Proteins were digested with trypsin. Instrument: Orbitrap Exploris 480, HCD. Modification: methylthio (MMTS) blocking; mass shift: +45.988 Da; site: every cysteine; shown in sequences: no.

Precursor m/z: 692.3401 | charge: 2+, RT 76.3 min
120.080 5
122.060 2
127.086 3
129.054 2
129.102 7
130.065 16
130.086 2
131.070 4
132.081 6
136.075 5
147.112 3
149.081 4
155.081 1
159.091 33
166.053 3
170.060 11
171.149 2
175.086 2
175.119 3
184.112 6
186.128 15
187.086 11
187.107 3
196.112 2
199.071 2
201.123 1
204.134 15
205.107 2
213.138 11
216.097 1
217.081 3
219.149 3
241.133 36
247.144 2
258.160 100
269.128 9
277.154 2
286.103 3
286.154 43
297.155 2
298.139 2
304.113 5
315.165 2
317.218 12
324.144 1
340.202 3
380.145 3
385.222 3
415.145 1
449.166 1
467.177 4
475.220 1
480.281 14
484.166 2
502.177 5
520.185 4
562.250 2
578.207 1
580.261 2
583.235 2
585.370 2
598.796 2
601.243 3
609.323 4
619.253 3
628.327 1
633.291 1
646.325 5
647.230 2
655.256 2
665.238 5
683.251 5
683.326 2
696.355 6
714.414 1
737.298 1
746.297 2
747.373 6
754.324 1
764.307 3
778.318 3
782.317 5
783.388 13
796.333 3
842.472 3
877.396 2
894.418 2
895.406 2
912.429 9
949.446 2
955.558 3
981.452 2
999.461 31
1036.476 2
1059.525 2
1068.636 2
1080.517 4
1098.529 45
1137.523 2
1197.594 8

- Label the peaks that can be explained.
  [(147.112, "y1"), (204.134, "y2"), (317.218, "y3"), (480.281, "y4"), (609.323, "y5"), (696.355, "y6"), (783.388, "y7"), (912.429, "y8"), (999.461, "y9"), (1098.529, "y10"), (1197.594, "y11"), (286.154, "b2"), (385.222, "b3"), (129.102, "y1-H2O"), (130.086, "y1-NH3"), (187.107, "y2-NH3"), (894.418, "y8-H2O"), (895.406, "y8-NH3"), (981.452, "y9-H2O"), (1080.517, "y10-H2O"), (258.160, "a2"), (199.071, "int SE-H2O"), (217.081, "int SE"), (277.154, "int YL"), (286.103, "int SES-H2O"), (304.113, "int SES"), (380.145, "int SEY"), (467.177, "int SSEY"), (136.075, "Y immonium"), (159.091, "W immonium")]

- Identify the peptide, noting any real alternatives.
  WVVSESSEYLGK - almost certain

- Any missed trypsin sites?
  No site was missed.

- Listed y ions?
  y1, y2, y3, y4, y5, y6, y7, y8, y9, y10 and y11.